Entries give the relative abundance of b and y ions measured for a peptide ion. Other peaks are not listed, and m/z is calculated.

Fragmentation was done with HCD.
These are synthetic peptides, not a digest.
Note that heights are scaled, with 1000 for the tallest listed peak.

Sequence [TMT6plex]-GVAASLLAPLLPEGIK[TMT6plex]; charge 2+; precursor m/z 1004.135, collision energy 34
912.572=1000 = b8
772.477=990 = y5
841.534=710 = b7
1095.698=700 = y8
728.450=480 = b6
615.366=330 = b5
376.276=310 = y1
546.381=290 = y3
528.334=270 = b4
1166.735=250 = y9
457.297=220 = b3
386.260=200 = b2
1235.792=160 = b11
885.561=150 = y6
1122.708=120 = b10
1279.819=110 = y10
287.192=70 = b1
489.360=50 = y2
1479.935=50 = y12
675.424=30 = y4
998.645=30 = y7
1392.903=30 = y11
1009.624=20 = b9
1461.888=20 = b13
1550.972=20 = y13
1622.009=20 = y14

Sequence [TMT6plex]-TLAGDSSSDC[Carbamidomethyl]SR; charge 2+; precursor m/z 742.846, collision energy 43
422.182=1000 = y3
798.305=370 = y7
331.218=350 = b1
687.387=240 = b5
175.119=220 = y1
444.302=200 = b2
515.339=150 = b3
1041.390=110 = y10
1063.510=90 = b9
572.361=70 = b4
774.419=70 = b6
970.353=70 = y9
1154.474=50 = y11
262.151=40 = y2
537.209=40 = y4
861.452=40 = b7
624.241=30 = y5
711.273=30 = y6

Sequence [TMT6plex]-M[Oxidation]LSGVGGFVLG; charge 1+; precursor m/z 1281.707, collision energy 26
1206.675=1000 = b10
1093.591=900 = b9
733.412=530 = b5
994.523=410 = b8
577.322=170 = b3
790.433=170 = b6
490.290=130 = b2
847.455=110 = b7
377.206=90 = b1
634.343=80 = b4
905.509=60 = y10
792.425=40 = y9

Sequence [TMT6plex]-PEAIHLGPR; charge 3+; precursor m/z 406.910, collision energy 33
442.277=1000 = y4
527.303=970 = b3
640.387=810 = b4
329.193=640 = y3
290.172=470 = y5 2+
456.266=380 = b2
579.336=380 = y5
389.226=220 = b5 2+
175.119=130 = y1
272.172=50 = y2
777.446=40 = b5
474.279=30 = b7 2+
692.420=30 = y6
763.457=30 = y7
892.500=30 = y8
346.714=20 = y6 2+
382.232=20 = y7 2+
445.768=20 = b6 2+

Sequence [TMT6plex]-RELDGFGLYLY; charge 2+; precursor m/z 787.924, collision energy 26
697.388=1000 = b10 2+
640.845=880 = b9 2+
743.425=250 = b4
559.314=220 = b8 2+
1280.684=210 = b9
1117.620=190 = b8
295.165=100 = y2
832.424=60 = y7
502.772=50 = b7 2+
1004.536=40 = b7
182.081=30 = y1
947.515=30 = b6
458.229=20 = y3
474.261=20 = b6 2+
515.314=20 = b2
1393.768=20 = b10
800.446=10 = b5